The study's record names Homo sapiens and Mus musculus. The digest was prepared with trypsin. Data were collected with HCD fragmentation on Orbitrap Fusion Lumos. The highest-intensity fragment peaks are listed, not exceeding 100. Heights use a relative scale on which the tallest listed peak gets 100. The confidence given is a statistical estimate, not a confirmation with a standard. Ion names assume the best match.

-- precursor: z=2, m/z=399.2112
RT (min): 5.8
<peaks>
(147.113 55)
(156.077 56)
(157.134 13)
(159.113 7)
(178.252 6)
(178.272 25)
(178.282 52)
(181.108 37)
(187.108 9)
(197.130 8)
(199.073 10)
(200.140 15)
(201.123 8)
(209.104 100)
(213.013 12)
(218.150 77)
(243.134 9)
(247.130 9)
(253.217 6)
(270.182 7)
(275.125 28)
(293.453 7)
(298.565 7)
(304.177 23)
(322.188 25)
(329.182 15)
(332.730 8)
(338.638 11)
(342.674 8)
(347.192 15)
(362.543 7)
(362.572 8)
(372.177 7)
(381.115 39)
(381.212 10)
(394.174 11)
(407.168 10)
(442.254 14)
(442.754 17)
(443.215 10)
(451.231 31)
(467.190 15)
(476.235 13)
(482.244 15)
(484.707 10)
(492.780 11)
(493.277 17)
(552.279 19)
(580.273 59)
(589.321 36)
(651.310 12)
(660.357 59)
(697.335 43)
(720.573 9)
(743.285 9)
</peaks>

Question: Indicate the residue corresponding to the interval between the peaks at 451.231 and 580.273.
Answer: That is a gap of 129.042, so it matches glutamate (E) (residue mass 129.043).

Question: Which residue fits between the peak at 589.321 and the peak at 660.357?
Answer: With a residue mass of 71.037, alanine (A) matches the gap of 71.036.

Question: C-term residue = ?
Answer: K (lysine).

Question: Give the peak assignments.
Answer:
y1+ 147.113
y2+ 218.150
y3+ 347.192
y4+ 476.235
y5+ 589.321
y6+ 660.357
b2+ 209.104
b3+ 322.188
b4+ 451.231
b5+ 580.273
b6+ 651.310
y2-H2O+ 200.140
y2-NH3+ 201.123
y3-H2O+ 329.182
b3-H2O+ 304.177
a2+ 181.108
a5+ 552.279
IE internal 243.134
IEE internal 372.177
AIEE internal 443.215

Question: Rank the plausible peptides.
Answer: HAIEEAK (high)

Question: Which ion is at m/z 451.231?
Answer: At m/z 451.231: b4+, corresponding to the first 4 residues (HAIE), charge 1+.

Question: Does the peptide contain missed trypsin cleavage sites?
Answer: Zero missed sites.

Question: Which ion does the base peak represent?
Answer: The m/z 209.104 peak is b2+, meaning the first 2 residues (HA), charge 1+.

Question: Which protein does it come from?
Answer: Cyclin-L2 (CCNL2, Q96S94, Homo sapiens), residues 303 to 309; it is shared, with other genes numbering 1.